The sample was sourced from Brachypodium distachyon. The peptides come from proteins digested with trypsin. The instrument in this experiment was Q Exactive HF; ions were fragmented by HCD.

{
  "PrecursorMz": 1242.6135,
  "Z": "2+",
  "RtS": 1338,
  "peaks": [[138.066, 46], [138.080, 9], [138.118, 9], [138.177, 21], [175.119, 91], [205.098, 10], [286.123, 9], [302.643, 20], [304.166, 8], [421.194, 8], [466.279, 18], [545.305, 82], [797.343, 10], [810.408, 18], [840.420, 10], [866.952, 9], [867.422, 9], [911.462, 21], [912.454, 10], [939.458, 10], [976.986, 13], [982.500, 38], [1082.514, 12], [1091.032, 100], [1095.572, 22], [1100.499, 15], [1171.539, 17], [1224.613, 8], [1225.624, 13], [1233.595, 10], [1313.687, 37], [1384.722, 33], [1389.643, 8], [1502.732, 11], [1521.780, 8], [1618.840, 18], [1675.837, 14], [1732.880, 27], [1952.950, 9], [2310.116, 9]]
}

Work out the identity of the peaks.
175.119 → y1
466.279 → y3
810.408 → y6
911.462 → y7
982.500 → y8
1095.572 → y9
1313.687 → y11
1384.722 → y12
1521.780 → y13
1618.840 → y14
1732.880 → y16
866.952 → y16 2+
1952.950 → y18
976.986 → y18 2+
1091.032 → y20 2+
205.098 → b2
304.166 → b3
1100.499 → b11
1171.539 → b12
1389.643 → b14
1502.732 → b15
2310.116 → b22
1225.624 → y10-NH3
1082.514 → b21-H2O 2+
1233.595 → p-H2O 2+
286.123 → internal PMG

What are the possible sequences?
1) FGVPMGYGGPHAAFLATSQEYKR | 0.99

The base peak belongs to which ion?
That's y20 2+ at m/z 1091.032, in other words the last 20 residues (PMGYGGPHAAFLATSQEYKR), charge 2+.

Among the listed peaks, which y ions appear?
y1, y3, y6, y7, y8, y9, y11, y12, y13, y14, y16, y18 and y20.